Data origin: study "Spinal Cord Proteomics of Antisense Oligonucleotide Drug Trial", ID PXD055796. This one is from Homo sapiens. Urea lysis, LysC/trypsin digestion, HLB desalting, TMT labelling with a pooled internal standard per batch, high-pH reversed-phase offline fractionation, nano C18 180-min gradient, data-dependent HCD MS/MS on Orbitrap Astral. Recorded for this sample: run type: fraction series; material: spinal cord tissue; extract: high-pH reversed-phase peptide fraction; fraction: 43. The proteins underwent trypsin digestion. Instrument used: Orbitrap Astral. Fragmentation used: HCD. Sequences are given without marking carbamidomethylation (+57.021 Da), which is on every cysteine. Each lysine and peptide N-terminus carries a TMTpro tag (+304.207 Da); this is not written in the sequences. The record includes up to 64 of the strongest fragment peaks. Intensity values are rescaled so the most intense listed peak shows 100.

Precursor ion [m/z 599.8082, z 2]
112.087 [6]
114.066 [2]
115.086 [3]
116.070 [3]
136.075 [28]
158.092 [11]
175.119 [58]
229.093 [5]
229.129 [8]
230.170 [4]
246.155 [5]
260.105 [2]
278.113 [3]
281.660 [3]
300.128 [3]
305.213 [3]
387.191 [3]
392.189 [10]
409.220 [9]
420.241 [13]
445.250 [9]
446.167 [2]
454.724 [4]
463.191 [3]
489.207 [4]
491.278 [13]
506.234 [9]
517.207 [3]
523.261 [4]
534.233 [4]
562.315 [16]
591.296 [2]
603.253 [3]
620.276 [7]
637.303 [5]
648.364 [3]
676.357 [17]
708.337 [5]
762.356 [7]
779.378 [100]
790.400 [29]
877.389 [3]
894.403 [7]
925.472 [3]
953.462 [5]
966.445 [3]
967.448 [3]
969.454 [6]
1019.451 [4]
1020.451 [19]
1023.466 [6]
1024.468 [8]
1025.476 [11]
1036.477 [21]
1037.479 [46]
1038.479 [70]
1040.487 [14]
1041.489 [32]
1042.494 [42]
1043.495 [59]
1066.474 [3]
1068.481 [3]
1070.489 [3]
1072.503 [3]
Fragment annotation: {"y1": 175.12, "y2": 246.16, "y3": 409.22, "y4": 523.26, "y5": 637.30, "y6": 708.34, "y7": 779.38, "b1": 420.24, "b2": 491.28, "b3": 562.32, "b4": 676.36, "b5": 790.40, "b6": 953.46, "y1-NH3": 158.09, "y2-NH3": 229.13, "y3-NH3": 392.19, "y4-NH3": 506.23, "y5-NH3": 620.28, "y7-NH3": 762.36, "a4": 648.36, "a6": 925.47, "prec-NH3 2+": 591.30, "internal NN": 229.09, "internal NY": 278.11, "internal ANN": 300.13, "internal ANNY": 463.19, "R-NH3 immonium": 112.09, "Y immonium": 136.08, "intact tag": 305.21}
Suggested sequence: DAANNYAR (confidence 0.99)
Modifications: only the fixed ones
Theoretical neutral mass: 1197.6063 Da
Cleavages seen: 7 of 7
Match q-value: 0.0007
Observed mass: 1197.602 Da
Order not fixed by the main ion series: none